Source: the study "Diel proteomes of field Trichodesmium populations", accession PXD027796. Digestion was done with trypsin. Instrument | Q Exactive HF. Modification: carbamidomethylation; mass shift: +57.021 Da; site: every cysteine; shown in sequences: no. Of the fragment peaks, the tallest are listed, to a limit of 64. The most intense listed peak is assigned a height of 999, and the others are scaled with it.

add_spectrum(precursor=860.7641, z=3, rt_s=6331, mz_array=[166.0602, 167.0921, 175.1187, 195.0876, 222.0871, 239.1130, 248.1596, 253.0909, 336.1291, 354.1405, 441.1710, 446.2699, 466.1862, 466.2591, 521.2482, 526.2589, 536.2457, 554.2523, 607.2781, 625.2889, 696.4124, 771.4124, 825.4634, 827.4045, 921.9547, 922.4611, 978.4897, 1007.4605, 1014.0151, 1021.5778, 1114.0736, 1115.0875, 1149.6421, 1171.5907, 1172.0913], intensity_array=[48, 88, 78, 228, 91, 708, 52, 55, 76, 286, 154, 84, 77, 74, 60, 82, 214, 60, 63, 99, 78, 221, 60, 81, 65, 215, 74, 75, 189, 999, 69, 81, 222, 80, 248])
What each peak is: 1021.5778 (y9) | 239.1130 (b2) | 354.1405 (b3) | 1149.6421 (y10) | 771.4124 (y14 2+) | 536.2457 (b5-H2O) | 1014.0151 (y19 2+) | 441.1710 (b4) | 625.2889 (b6) | 446.2699 (y4) | 526.2589 (a5) | 1171.5907 (y22 2+) | 175.1187 (y1) | 696.4124 (y6) | 336.1291 (b3-H2O) | 978.4897 (y18 2+) | 1114.0736 (y21 2+) | 921.9547 (y17 2+) | 607.2781 (b6-H2O) | 825.4634 (y7) | 554.2523 (b5) | 253.0909 (int. HD)
Putative peptide: THDSIALGEDGPTHQPVEHIASLR
Match confidence: high, 99%
Could also be: none close
Chemical formula: C110H174N34O38
Calculated monoisotopic mass: 2579.2728 Da
Backbone bonds with an ion: 13 of 23